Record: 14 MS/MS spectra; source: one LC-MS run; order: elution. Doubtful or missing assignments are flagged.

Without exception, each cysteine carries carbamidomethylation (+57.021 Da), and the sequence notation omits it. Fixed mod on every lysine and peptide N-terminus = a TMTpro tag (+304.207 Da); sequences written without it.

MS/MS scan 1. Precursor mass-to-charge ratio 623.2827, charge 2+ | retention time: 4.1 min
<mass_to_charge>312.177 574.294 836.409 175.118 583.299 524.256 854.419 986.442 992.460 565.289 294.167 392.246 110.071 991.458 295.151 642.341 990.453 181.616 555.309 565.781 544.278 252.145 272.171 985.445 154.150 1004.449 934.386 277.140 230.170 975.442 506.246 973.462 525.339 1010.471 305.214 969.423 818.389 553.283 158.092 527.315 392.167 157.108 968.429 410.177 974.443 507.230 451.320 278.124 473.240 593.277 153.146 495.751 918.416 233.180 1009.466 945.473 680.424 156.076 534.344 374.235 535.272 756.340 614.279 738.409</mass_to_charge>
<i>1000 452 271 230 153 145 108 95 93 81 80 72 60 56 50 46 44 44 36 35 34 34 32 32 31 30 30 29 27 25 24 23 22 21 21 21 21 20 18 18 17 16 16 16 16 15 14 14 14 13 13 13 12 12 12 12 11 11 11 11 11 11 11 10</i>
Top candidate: SYS[+79.9663]PDHR (0.99)
Annotation:
y1: 175.12
y2: 312.18
y4: 524.26
b1: 392.25
b2: 555.31
b5: 934.39
y1-18: 157.11
y1-17: 158.09
y2-18: 294.17
y2-17: 295.15
y3-17: 410.18
y4-18: 506.25
y4-17: 507.23
y5-98: 593.28
y6-98: 756.34
b5-98: 836.41
b6-98: 973.46
a2: 527.32
precursor-98^2: 574.29
precursor-18^2: 614.28
immonium H: 110.07
whole tag: 305.21

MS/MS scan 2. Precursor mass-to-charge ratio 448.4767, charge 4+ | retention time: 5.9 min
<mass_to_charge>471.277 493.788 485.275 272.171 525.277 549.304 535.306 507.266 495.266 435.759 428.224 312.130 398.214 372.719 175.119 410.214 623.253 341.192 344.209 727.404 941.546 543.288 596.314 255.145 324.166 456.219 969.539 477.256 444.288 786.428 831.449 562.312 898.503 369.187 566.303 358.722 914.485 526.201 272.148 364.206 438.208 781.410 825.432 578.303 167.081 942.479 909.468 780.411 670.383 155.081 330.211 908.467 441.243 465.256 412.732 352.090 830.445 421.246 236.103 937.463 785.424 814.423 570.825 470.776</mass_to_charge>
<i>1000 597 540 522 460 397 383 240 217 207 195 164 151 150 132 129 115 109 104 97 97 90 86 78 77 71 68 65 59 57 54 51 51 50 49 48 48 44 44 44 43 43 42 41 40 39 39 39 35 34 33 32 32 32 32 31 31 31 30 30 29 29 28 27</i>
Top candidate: RPEGPGAQAPSS[+79.9663]PR (0.95)
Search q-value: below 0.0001
Annotation:
y1: 175.12
y2: 272.17
y4: 526.20
y5: 623.25
y5^2: 312.13
b3^2: 344.21
b4^2: 372.72
b5^2: 421.25
b6: 898.50
b7: 969.54
b7^2: 485.28
b8^2: 549.30
y2-17: 255.15
y3-98: 341.19
y4-98: 428.22
y5-98: 525.28
y6-98: 596.31
b3-17: 670.38
b4-17: 727.40
b4-17^2: 364.21
b5-17^2: 412.73
b6-17^2: 441.24
a7: 941.55
GP internal: 155.08
PSS[+79.9663] internal: 352.09

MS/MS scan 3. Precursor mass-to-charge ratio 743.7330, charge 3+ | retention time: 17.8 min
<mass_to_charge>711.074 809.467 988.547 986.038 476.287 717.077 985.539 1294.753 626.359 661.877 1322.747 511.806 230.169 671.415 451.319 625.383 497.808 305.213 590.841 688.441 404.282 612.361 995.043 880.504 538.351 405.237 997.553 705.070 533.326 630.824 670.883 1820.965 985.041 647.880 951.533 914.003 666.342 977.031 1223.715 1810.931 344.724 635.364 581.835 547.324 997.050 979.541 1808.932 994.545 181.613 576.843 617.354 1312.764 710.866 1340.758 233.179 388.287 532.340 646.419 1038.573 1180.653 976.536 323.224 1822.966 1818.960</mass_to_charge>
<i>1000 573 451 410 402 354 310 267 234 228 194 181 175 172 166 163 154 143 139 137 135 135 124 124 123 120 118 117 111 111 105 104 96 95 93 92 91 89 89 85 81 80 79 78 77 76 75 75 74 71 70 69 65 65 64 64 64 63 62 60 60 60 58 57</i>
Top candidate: VQRPPS[+79.9663]AASAAPSSSK (0.99)
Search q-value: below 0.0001
Annotation:
y1: 451.32
y2: 538.35
y3: 625.38
y5: 809.47
y5^2: 405.24
y6: 880.50
y7: 951.53
y8: 1038.57
y10: 1180.65
b1: 404.28
b2: 532.34
b3: 688.44
b3^2: 344.72
b11^2: 710.87
b3-17: 671.42
b6-98^2: 476.29
b7-98^2: 511.81
b8-98^2: 547.32
b9-98^2: 590.84
b9-18^2: 630.82
b10-98^2: 626.36
b10-18^2: 666.34
b11-98: 1322.75
b11-98^2: 661.88
precursor-98^3: 711.07
whole tag: 305.21

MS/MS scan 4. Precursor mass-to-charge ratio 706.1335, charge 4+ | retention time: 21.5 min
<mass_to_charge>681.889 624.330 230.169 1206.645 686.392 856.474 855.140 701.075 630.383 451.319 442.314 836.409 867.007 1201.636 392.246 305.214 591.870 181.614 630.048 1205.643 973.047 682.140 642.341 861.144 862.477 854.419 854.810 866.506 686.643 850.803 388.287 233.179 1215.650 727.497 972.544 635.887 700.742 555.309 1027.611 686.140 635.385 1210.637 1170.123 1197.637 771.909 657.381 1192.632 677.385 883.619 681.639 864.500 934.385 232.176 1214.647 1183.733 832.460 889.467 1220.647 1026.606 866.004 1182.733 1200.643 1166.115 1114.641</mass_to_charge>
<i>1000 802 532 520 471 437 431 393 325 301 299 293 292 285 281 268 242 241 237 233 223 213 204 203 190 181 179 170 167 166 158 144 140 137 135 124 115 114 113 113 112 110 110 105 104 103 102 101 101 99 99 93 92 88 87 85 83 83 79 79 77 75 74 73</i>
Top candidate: SYS[+79.9663]PDGKESPSDKK (0.70) / SYSPDGKES[+79.9663]PSDKK (0.25)
Annotation (first sequence):
y1: 451.32
y2: 883.62
y2^2: 442.31
y5: 1182.73
y5^2: 591.87
y6^2: 635.39
y9^3: 630.05
y11^3: 700.74
b1: 392.25
b2: 555.31
b5: 934.39
b3-98: 624.33
b5-98: 836.41
precursor-98^4: 681.64
whole tag: 305.21
y9^3 iso1: 630.38
y6^2 iso1: 635.89
y5 iso1: 1183.73

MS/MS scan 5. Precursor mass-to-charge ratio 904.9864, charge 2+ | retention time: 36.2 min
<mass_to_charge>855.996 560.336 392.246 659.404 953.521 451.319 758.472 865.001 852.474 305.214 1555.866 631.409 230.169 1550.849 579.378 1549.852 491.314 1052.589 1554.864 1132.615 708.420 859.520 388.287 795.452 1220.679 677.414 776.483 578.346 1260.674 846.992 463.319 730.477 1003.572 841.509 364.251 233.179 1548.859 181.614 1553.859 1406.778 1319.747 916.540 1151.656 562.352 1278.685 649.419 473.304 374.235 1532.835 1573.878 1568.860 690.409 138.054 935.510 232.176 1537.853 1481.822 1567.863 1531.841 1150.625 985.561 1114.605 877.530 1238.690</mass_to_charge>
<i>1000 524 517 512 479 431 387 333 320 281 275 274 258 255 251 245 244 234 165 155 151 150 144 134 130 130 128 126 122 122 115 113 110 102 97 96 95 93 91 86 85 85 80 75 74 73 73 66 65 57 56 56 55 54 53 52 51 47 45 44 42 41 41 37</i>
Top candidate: SVS[+79.9663]VVTGSEQK (0.98)
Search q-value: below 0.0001
Annotation:
y1: 451.32
y2: 579.38
y3: 708.42
y4: 795.45
y5: 852.47
y6: 953.52
y7: 1052.59
y8: 1151.66
b1: 392.25
b2: 491.31
y2-17: 562.35
y3-18: 690.41
y6-18: 935.51
y9-98: 1220.68
y10-98: 1319.75
b2-18: 473.30
b3-98: 560.34
b4-98: 659.40
b5-98: 758.47
b6-98: 859.52
b7-98: 916.54
b8-98: 1003.57
b9-98: 1132.62
b10-98: 1260.67
a1: 364.25
a2: 463.32
precursor-98^2: 856.00
whole tag: 305.21

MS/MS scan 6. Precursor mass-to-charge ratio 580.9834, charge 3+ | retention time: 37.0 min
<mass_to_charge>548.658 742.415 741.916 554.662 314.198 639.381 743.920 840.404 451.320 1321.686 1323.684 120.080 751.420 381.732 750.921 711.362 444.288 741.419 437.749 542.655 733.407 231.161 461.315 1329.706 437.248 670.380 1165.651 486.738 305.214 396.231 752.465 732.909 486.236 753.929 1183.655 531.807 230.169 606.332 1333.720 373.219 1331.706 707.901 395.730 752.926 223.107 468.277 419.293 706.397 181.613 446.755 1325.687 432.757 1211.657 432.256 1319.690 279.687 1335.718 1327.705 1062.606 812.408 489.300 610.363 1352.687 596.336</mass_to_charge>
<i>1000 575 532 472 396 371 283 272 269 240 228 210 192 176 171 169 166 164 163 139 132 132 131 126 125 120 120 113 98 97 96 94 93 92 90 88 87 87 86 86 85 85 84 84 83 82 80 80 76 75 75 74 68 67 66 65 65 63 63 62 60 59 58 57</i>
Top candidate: RPS[+79.9663]YTLGMK (0.98)
Annotation:
y1: 451.32
y3: 639.38
y4: 752.47
b1: 461.32
b1^2: 231.16
b2^2: 279.69
b3-98^2: 314.20
b4-98^2: 395.73
b5-18^2: 486.24
whole tag: 305.21
b5-18^2 iso1: 486.74

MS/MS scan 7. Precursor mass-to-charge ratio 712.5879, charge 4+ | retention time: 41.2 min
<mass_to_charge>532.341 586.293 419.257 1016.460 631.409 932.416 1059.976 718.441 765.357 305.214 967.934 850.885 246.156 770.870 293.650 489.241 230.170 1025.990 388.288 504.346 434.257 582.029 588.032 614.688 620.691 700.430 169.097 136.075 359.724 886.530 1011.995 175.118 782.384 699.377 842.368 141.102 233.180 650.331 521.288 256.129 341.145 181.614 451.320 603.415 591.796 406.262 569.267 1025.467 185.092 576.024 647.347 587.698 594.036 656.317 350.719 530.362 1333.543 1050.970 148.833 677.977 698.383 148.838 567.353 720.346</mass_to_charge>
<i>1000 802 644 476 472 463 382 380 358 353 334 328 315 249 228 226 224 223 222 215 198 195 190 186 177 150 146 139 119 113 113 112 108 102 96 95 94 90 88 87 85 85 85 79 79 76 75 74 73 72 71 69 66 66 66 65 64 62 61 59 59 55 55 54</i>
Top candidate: NLVSPAYCTQES[+79.9663]REEIPGGEAR (0.99)
Annotation:
y1: 175.12
y2: 246.16
y5: 489.24
y6: 586.29
y6^2: 293.65
y7: 699.38
b1: 419.26
b2: 532.34
b3: 631.41
b4: 718.44
b6: 886.53
y6-17: 569.27
y11-98^2: 591.80
y12-98^2: 656.32
y13-98^2: 720.35
y14-98^2: 770.87
y15-98^2: 850.89
y16-98^2: 932.42
y17-98^2: 967.93
y18-98^2: 1016.46
y19-98^2: 1059.98
b4-18: 700.43
b15-98^2: 1025.99
a2: 504.35
a3: 603.42
PA-28 internal: 141.10
PA internal: 169.10
SP internal: 185.09
SPA internal: 256.13
PGGE internal: 341.15
immonium Y: 136.08
whole tag: 305.21

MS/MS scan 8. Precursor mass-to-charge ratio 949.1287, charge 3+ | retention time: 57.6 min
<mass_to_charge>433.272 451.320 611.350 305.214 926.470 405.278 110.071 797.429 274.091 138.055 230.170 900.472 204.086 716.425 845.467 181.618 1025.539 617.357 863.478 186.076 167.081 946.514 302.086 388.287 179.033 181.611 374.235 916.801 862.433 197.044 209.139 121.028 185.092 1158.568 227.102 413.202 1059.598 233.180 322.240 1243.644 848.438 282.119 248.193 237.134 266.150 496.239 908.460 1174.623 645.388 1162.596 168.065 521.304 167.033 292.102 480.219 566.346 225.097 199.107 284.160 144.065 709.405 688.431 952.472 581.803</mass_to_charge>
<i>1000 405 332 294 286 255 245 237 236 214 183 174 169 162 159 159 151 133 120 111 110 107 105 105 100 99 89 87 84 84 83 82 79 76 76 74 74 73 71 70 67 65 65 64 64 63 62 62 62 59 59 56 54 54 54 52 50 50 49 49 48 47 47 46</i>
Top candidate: QPSVETLDS[+79.9663]PTGSHVEWCK (0.85) / QPSVETLDSPTGS[+79.9663]HVEWCK (0.10)
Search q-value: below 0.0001
Annotation (first sequence):
y1: 451.32
y2: 611.35
y3: 797.43
y4: 926.47
y5: 1025.54
y6: 1162.60
y6^2: 581.80
b1: 433.27
b3: 617.36
b4: 716.43
b5: 845.47
b6: 946.51
b7: 1059.60
b8: 1174.62
y4-18: 908.46
b9-98: 1243.64
a1: 405.28
a4: 688.43
PS-18 internal: 167.08
PS internal: 185.09
PT internal: 199.11
HV-28 internal: 209.14
SH internal: 225.10
HV internal: 237.13
PSV-18 internal: 266.15
GSH internal: 282.12
PSV internal: 284.16
PSVE internal: 413.20
PTGSH internal: 480.22
immonium H: 110.07
whole tag: 305.21

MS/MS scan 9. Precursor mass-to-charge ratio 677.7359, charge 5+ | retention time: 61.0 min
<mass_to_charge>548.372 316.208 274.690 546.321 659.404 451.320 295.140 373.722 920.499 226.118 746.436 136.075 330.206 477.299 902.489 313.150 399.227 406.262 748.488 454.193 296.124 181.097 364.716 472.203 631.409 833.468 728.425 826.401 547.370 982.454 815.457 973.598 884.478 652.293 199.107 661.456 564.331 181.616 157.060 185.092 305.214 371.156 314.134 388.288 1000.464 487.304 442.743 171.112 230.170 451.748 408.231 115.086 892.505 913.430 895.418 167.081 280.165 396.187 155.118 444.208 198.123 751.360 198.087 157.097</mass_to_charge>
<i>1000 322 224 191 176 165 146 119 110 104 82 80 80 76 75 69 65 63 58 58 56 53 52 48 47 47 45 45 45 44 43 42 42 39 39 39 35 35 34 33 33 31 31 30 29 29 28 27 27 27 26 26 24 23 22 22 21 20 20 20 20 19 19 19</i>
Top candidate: TAS[+79.9663]ISSSPSEGTPTVGSYGCTPQSLPK (0.90)
Annotation:
y1: 451.32
y2: 548.37
y2^2: 274.69
y3: 661.46
y4: 748.49
y6: 973.60
y6^2: 487.30
b1: 406.26
b2: 477.30
b3-98: 546.32
b4-98: 659.40
b5-98: 746.44
b5-18: 826.40
b6-98: 833.47
b6-18: 913.43
b7-98: 920.50
b7-18: 1000.46
VG internal: 157.10
SP-18 internal: 167.08
TP-28 internal: 171.11
TP-18 internal: 181.10
SP internal: 185.09
PQ-28 internal: 198.12
TP internal: 199.11
PQ internal: 226.12
PQS-18 internal: 295.14
PSE-18 internal: 296.12
PQS internal: 313.15
PSE internal: 314.13
PSEG internal: 371.16
PSEGT internal: 472.20
immonium Y: 136.08
whole tag: 305.21

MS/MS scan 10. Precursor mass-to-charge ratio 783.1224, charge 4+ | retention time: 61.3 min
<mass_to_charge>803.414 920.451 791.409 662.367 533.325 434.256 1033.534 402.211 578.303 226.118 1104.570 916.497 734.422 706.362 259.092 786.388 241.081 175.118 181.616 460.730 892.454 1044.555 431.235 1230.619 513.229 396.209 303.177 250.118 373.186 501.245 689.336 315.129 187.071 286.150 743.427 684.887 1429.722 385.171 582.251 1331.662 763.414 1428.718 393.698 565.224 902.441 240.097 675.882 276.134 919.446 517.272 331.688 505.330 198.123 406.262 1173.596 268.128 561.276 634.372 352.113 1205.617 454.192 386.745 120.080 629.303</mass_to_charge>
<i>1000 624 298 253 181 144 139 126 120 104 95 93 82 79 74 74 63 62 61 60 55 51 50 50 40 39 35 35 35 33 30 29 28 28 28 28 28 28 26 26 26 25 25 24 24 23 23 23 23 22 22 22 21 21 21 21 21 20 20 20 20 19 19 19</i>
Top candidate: EVEEELATSGGQS[+79.9663]PTGEQIPQFQQR (0.75) / EVEEELATS[+79.9663]GGQSPTGEQIPQFQQR (0.20)
Annotation (first sequence):
y1: 175.12
y2: 303.18
y3: 431.24
y4: 578.30
y5: 706.36
y6: 803.41
y6^2: 402.21
y7: 916.50
y8: 1044.56
y9: 1173.60
y10: 1230.62
y11: 1331.66
y12: 1428.72
b1: 434.26
b2: 533.33
b3: 662.37
b4: 791.41
b5: 920.45
b6: 1033.53
b7: 1104.57
b8: 1205.62
y2-17: 286.15
y4-17: 561.28
y5-17: 689.34
y6-17: 786.39
y6-17^2: 393.70
b5-18: 902.44
a1: 406.26
a2: 505.33
a3: 634.37
a4: 763.41
a5: 892.45
GE internal: 187.07
PQ-28 internal: 198.12
PQ internal: 226.12
EE-18 internal: 241.08
EE internal: 259.09
QF internal: 276.13
GEQ internal: 315.13
PQF internal: 373.19
PTGE internal: 385.17
PQFQ internal: 501.25
PTGEQ internal: 513.23
PQFQQ internal: 629.30
immonium F: 120.08
y12 iso1: 1429.72

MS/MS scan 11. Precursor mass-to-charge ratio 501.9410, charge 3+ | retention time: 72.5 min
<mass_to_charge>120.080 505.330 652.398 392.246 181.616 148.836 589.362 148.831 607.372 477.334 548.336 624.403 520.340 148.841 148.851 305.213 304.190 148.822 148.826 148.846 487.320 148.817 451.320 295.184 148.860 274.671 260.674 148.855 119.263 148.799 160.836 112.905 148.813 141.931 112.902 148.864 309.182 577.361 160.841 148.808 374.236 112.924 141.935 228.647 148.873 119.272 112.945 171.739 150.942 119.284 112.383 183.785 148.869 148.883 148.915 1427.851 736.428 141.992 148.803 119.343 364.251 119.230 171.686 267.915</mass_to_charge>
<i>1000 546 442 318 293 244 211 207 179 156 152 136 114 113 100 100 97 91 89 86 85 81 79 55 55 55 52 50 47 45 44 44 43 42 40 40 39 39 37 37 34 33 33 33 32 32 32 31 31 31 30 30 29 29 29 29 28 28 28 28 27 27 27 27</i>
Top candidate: SLFFSS[+79.9663]K (0.95)
Annotation:
y1: 451.32
b1: 392.25
b2: 505.33
b3: 652.40
y2-98: 520.34
y2-98^2: 260.67
y3-98: 607.37
y3-98^2: 304.19
b2-18: 487.32
a1: 364.25
a2: 477.33
a3: 624.40
immonium F: 120.08
whole tag: 305.21

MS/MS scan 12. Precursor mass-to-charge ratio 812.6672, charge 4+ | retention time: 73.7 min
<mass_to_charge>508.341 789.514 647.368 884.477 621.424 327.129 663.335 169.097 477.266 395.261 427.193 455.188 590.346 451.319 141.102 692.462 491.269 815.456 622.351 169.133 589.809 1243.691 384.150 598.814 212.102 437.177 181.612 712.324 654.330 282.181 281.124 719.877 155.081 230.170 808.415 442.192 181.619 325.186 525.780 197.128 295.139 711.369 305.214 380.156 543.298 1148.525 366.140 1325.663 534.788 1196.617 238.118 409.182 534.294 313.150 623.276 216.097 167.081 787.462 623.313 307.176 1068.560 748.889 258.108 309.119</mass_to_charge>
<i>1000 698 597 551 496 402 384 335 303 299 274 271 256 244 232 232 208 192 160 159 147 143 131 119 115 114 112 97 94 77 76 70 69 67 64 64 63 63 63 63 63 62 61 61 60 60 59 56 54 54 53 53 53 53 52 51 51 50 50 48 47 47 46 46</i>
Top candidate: GDLGPAS[+79.9663]PSQELGSQPVPGGDGAPALGK (0.99)
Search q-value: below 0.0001
Annotation:
y1: 451.32
y2: 508.34
y3: 621.42
y4: 692.46
y5: 789.51
y5^2: 395.26
y11: 1243.69
y11^2: 622.35
b2: 477.27
b3: 590.35
b4: 647.37
b6: 815.46
b7-98: 884.48
b9-98: 1068.56
b9-18: 1148.53
b10-98: 1196.62
b11-98: 1325.66
a6: 787.46
precursor-17^4: 808.42
PA-28 internal: 141.10
GP internal: 155.08
PA internal: 169.10
PV-28 internal: 169.13
PV internal: 197.13
PGG internal: 212.10
SQ internal: 216.10
QE internal: 258.11
PAL internal: 282.18
PSQ-18 internal: 295.14
PSQ internal: 313.15
QPV internal: 325.19
PGGD internal: 327.13
PGGDG internal: 384.15
PSQE internal: 442.19
PGGDGA internal: 455.19
whole tag: 305.21

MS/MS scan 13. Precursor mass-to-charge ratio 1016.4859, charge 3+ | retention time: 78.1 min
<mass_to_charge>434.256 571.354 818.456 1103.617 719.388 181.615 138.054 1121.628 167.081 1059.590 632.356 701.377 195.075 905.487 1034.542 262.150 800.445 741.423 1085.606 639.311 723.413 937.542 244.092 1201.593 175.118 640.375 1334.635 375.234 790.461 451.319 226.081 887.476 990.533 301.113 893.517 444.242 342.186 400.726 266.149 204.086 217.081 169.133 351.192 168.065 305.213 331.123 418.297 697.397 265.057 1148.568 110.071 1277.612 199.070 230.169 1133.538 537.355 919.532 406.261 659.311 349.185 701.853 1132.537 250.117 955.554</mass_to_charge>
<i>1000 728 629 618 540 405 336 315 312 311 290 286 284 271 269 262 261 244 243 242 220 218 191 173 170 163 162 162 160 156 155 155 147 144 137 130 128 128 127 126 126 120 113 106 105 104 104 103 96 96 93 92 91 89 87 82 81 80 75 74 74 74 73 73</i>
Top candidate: EPTSVSENEGISTIPS[+79.9663]PVTS[+79.9663]PVLSR (0.50) / EPTSVSENEGIST[+79.9663]IPSPVTS[+79.9663]PVLSR (0.25) / EPTSVSENEGIS[+79.9663]TIPSPVTS[+79.9663]PVLSR (0.20)
Annotation (first sequence):
y1: 175.12
y2: 262.15
y3: 375.23
y5: 571.35
b1: 434.26
b3: 632.36
b4: 719.39
b5: 818.46
b6: 905.49
b8: 1148.57
b9: 1277.61
b10: 1334.64
y6-98: 640.38
y7-98: 741.42
y9-98: 937.54
y11-98: 1201.59
b4-18: 701.38
b5-18: 800.45
b6-18: 887.48
a1: 406.26
a5: 790.46
SE-18 internal: 199.07
SE internal: 217.08
EN-18 internal: 226.08
EN internal: 244.09
PS[+79.9663] internal: 265.06
NEG internal: 301.11
SEN internal: 331.12
whole tag: 305.21

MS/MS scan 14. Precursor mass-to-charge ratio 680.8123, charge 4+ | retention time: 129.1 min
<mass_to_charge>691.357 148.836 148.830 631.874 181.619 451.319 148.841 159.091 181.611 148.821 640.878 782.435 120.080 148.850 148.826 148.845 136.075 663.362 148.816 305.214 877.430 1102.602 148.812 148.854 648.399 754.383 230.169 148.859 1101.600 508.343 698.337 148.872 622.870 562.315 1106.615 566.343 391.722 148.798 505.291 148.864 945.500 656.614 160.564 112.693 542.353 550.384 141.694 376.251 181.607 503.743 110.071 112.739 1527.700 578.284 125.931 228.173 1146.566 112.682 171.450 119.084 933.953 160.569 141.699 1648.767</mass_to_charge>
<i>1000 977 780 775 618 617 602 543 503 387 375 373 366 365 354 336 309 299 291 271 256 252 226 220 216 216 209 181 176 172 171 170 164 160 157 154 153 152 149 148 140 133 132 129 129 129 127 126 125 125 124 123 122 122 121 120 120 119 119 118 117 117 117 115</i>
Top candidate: AEGEWEDQEALDYFS[+79.9663]DK (0.99)
Annotation:
y1: 451.32
y2: 566.34
b1: 376.25
b2: 505.29
b3: 562.32
b4: 691.36
b5: 877.43
y4-98: 782.44
y4-98^2: 391.72
y5-98: 945.50
a4: 663.36
immonium F: 120.08
immonium Y: 136.08
immonium W: 159.09
whole tag: 305.21

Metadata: Source organism: Homo sapiens. Sample details: strain: RPE1; material: cells; tmt mix: wild type and Cdh1 mutant, barasertib and untreated. Enzymatic digestion was performed using trypsin. Peptides were fragmented with HCD and the spectra were recorded on Orbitrap Eclipse.